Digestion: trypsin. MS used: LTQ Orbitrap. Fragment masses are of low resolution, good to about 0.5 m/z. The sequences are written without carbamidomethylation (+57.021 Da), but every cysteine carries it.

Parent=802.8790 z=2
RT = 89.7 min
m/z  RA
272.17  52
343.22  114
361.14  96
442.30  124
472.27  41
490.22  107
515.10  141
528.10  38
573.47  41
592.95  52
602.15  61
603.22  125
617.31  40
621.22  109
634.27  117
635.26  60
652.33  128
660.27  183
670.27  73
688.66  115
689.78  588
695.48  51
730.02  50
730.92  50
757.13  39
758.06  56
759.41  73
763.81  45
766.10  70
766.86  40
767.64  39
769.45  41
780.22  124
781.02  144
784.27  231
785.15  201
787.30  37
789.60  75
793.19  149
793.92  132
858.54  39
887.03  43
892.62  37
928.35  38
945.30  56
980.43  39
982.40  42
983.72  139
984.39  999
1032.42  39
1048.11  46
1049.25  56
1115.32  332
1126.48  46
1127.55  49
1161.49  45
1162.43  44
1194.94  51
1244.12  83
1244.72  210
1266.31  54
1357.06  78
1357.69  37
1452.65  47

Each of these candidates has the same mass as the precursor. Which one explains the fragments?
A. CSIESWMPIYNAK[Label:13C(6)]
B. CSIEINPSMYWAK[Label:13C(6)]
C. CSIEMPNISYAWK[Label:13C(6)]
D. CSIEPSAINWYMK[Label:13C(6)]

CSIEMPNISYAWK[Label:13C(6)], candidate C.

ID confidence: confident, 99%
Peaks accounted for: 573.47 is y4, 660.27 is y5 +S, 984.39 is y8 +PNI, 1115.32 is y9 +M, 1244.72 is y10 +E, 1357.69 is y11 +I, 361.14 is b3 +CSI, 490.22 is b4 +E, 621.22 is b5 +M, 945.30 is b8 +PNI, 1032.42 is b9 +S, 1266.31 is b11 +YA, 1452.65 is b12 +W, 343.22 is b3-H2O, 472.27 is b4-H2O, 603.22 is b5-H2O, 928.35 is b8-NH3, 793.92 is prec-H2O 2+